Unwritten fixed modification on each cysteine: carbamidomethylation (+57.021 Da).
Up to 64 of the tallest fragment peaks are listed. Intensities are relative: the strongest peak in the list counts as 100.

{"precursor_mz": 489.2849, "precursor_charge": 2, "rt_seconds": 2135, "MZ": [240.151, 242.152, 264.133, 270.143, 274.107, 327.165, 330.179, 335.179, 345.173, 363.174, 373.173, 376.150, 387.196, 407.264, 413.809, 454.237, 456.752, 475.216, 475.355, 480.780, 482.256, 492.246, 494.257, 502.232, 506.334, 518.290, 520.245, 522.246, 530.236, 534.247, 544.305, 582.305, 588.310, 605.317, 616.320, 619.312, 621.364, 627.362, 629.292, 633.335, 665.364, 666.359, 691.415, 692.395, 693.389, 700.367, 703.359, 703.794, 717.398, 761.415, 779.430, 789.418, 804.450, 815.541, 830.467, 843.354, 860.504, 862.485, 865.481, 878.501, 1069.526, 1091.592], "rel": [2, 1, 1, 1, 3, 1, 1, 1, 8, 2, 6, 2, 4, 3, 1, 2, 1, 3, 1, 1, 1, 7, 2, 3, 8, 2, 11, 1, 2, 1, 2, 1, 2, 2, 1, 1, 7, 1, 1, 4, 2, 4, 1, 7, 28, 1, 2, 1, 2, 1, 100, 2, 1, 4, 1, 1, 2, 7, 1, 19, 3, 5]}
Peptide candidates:
* VVSADVFLK: 99%
Modified residues: none; Bond coverage: 6 of 8; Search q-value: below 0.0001; Residues the ladder does not order: F7-K9
Identified fragments: 407.264 -> y3 +FLK; 506.334 -> y4 +V; 621.364 -> y5 +D; 692.395 -> y6 +A; 779.430 -> y7 +S; 878.501 -> y8 +V; 761.415 -> y7-18; 860.504 -> y8-18; 454.237 -> b5-18; 700.367 -> b7-18; 480.780 -> prec-17(2+); 373.173 -> internal VSAD

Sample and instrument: This one is from Flavobacterium johnsoniae. The proteins were cleaved with trypsin. The measurements were made on timsTOF Pro.